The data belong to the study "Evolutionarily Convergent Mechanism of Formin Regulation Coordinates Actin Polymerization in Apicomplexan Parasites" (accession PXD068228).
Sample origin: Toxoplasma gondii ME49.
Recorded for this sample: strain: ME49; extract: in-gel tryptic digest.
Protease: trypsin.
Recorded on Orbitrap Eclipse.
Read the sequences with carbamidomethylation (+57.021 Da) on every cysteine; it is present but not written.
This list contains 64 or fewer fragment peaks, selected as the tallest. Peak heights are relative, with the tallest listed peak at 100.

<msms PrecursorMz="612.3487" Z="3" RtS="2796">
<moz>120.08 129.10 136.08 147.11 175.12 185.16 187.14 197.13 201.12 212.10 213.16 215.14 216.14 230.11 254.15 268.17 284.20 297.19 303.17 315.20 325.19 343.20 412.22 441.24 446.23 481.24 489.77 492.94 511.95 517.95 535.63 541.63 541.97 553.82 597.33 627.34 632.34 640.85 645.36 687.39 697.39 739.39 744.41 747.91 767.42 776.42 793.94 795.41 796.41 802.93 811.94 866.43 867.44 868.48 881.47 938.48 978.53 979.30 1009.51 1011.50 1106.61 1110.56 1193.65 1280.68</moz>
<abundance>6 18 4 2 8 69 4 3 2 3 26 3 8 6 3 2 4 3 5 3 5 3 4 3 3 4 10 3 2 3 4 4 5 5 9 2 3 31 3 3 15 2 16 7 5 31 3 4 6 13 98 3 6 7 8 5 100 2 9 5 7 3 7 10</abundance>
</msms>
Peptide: VIAGTLSSKPHGGGLWVR [99%]
Molecular formula: C83H135N25O22
Share of listed intensity explained: 81%
Bond coverage: 13 of 17
Residues the ladder does not order: G13-V17
Marked peaks: y1 = 175.12, y6 = 687.39, y7 = 744.41, y8 = 881.47, y8++ = 441.24, y9 = 978.53, y9++ = 489.77, y10++ = 553.82, y11 = 1193.65, y11++ = 597.33, y12 = 1280.68, y12++ = 640.85, y13++ = 697.39, y14++ = 747.91, y15++ = 776.42, y15+++ = 517.95, y16++ = 811.94, y16+++ = 541.63, y17++ = 868.48, b2 = 213.16, b3 = 284.20, y12-NH3++ = 632.34, y14-NH3++ = 739.39, y15-H2O++ = 767.42, y16-H2O++ = 802.93, a2 = 185.16, int(TL-CO) = 187.14, int(TL-H2O) = 197.13, int(LS) = 201.12, int(AGT-H2O) = 212.10, int(TL) = 215.14, int(SK) = 216.14, int(AGT) = 230.11, int(SSK) = 303.17, int(IAGT) = 343.20, y16+++ 13C = 541.97